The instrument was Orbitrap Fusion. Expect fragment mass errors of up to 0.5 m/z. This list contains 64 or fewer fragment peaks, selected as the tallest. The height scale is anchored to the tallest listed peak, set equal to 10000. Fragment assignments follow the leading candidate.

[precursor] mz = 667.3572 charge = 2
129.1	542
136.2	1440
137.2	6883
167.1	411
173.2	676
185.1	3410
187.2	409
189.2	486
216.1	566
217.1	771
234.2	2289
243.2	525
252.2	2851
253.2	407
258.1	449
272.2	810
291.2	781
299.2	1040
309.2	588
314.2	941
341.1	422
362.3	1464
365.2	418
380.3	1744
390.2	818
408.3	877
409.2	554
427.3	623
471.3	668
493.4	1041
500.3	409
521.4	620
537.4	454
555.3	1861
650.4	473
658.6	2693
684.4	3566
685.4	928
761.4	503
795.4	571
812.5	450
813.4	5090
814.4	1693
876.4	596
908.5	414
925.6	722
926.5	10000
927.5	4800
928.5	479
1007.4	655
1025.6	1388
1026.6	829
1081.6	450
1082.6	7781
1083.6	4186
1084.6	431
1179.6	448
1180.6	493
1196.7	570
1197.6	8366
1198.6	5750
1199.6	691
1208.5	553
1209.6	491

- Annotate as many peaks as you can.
  - y7, 926.5
- y10, 1197.6
- y9, 1082.6
- y10 13C, 1198.6
- y6, 813.4
- y7 13C, 927.5
- y9 13C, 1083.6
- y5, 684.4
- y1, 185.1
- b2, 252.2
- precursor-H2O 2+, 658.6
- b2-H2O, 234.2
- y4, 555.3
- a4, 380.3
- y6 13C, 814.4
- y8, 1025.6
- a5, 493.4
- y2, 314.2
- y5 13C, 685.4
- b4, 408.3
- y8 13C, 1026.6
- b4-H2O, 390.2
- b3-H2O, 291.2
- y3, 427.3
- b5, 521.4
- b3, 309.2
- y6-H2O, 795.4
- b7-H2O, 761.4
- y10-NH3, 1180.6
- b6, 650.4
- y4-H2O, 537.4
- y10-H2O, 1179.6
- y7-H2O, 908.5
- y1-H2O, 167.1

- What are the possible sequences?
  K(+8.01)DGVLEEQIER(+10.01) [99%]

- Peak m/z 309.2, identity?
  For m/z 309.2, the assignment is b3: the first 3 residues (KDG), charge 1+.